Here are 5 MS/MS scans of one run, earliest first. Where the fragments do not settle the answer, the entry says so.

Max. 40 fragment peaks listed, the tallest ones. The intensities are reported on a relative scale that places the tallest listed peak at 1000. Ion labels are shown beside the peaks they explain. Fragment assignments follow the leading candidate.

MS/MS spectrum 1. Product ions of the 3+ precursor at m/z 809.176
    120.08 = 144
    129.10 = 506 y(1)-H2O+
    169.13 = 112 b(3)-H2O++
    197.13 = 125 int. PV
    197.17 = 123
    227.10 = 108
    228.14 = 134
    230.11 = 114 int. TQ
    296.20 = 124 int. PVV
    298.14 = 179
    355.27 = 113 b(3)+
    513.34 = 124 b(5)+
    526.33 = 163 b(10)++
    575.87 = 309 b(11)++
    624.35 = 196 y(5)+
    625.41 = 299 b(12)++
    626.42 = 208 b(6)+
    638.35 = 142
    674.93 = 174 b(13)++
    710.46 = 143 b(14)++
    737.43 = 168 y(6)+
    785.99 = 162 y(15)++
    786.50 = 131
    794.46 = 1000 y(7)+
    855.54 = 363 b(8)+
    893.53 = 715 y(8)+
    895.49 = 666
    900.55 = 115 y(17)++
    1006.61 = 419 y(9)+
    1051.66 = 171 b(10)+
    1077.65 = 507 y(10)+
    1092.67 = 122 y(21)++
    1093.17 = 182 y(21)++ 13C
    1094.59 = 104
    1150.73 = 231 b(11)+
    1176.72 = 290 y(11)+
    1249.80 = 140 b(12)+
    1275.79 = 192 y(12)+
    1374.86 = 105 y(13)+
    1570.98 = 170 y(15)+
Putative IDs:
1) KILSAITQPVVVVAIVGLYRTGK: confident
Cleavages seen: 14 of 22

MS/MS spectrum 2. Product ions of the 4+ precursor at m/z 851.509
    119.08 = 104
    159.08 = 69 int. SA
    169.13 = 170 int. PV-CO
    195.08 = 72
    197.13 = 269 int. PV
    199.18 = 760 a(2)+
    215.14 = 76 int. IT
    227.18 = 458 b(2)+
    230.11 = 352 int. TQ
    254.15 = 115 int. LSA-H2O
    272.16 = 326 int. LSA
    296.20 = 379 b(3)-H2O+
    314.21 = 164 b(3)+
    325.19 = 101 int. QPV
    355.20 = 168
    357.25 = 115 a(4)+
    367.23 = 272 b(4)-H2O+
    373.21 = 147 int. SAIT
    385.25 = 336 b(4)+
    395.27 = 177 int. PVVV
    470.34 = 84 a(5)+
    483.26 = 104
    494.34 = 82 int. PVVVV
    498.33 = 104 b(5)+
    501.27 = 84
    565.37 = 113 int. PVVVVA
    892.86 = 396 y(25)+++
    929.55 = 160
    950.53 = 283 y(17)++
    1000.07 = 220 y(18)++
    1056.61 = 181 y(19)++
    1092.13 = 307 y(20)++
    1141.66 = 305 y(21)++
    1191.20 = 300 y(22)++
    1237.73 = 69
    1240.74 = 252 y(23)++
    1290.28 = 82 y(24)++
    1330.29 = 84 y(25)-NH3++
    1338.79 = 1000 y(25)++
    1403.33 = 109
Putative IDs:
1) ILSAITQPVVVVAIVGLYRTGKSYLMNKLAGK: fairly confident
Cleavages seen: 13 of 31

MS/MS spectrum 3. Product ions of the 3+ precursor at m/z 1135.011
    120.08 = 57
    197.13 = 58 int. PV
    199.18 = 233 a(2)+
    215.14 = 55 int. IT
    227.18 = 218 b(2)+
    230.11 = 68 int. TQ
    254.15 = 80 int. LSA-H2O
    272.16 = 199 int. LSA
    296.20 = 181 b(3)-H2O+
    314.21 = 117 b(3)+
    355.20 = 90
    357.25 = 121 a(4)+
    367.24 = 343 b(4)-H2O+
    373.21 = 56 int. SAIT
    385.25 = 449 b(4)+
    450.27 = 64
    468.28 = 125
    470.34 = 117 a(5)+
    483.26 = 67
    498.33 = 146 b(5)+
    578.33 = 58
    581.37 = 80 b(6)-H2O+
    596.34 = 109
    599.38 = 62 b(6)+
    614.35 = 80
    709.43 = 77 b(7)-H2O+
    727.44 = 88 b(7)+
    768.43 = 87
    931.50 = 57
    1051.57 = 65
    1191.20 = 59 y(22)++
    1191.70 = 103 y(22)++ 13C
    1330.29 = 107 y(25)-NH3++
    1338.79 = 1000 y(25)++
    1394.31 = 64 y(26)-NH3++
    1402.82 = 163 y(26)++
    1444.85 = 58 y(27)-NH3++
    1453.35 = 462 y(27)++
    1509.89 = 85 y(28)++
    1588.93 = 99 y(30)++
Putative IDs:
1) ILSAITQPVVVVAIVGLYRTGKSYLMNKLAGK: tentative

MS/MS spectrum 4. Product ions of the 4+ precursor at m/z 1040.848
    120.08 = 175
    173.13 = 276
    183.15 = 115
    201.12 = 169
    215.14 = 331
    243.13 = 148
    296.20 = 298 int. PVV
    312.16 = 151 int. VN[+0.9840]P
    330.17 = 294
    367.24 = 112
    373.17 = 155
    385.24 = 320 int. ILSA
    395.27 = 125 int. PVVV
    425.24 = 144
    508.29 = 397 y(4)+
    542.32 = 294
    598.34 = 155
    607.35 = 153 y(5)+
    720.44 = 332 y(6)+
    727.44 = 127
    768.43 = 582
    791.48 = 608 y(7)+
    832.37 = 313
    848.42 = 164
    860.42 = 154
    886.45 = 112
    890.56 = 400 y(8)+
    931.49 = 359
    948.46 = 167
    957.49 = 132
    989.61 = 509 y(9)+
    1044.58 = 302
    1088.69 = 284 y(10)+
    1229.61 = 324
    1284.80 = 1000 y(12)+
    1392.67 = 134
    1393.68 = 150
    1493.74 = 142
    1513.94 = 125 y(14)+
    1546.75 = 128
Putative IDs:
1) PMSLIDNTKGQLVVN[+0.9840]PEALKILSAITQPVVVVAIVGLYR: doubtful
2) PMSLIDN[+0.9840]TKGQLVVNPEALKILSAITQPVVVVAIVGLYR: doubtful
3) PMSLIDNTKGQ[+0.9840]LVVNPEALKILSAITQPVVVVAIVGLYR: doubtful
4) PMSLIDNTKGQLVVNPEALKILSAITQPVVVVAIVGLYR as its M+1 isotope: doubtful

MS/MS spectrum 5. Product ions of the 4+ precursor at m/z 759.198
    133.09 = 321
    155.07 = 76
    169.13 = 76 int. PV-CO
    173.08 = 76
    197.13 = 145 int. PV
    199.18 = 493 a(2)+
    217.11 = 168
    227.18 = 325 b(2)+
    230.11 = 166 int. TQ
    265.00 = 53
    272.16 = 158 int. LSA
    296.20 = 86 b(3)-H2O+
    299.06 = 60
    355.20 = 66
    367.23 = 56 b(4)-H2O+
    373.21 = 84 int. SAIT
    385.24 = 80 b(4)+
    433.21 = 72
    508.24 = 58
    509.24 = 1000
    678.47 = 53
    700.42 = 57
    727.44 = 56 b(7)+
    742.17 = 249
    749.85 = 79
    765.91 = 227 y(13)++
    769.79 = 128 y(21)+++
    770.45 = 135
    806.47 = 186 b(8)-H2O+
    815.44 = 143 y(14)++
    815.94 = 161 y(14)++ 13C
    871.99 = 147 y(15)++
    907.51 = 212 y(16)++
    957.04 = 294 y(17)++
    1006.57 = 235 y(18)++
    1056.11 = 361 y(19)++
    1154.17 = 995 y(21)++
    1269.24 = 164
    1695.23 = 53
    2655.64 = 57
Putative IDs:
1) ILSAITQPVVVVAIVGLYRTGKSYLMNK: fairly confident
Cleavages seen: 10 of 27

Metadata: Organism(s): Homo sapiens. Which fragmentation method? HCD.